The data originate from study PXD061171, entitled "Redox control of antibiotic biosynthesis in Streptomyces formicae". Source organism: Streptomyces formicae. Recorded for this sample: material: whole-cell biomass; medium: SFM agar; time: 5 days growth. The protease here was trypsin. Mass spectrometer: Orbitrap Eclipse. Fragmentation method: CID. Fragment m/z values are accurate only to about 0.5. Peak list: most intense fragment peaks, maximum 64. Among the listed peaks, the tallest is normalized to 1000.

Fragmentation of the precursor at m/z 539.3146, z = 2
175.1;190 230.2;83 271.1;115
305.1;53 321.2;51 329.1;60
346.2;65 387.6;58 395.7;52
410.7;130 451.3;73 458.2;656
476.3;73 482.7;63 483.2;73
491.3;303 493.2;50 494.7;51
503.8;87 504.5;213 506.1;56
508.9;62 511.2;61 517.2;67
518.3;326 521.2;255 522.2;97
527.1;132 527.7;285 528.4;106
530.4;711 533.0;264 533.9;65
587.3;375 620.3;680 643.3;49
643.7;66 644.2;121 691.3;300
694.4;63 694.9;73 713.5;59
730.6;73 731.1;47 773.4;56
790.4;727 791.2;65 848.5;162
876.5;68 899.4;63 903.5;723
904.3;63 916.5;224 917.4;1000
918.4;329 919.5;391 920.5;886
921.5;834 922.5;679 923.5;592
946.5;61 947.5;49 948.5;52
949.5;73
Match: [+304.2071]-GEEAVIR
ID confidence: about even, 50%
Close rivals: [+304.2071]-GEEAVLR - about even, 50%
Mass alone cannot separate the I and L versions.
Peak identities for the leading candidate:
y1 175.1
y4 458.2
y5 587.3
b2 491.3
b3 620.3
b4 691.3
b5 790.4
b6 903.5
y2-NH3 271.1
parent-H2O++ 530.4
b6 isotope 904.3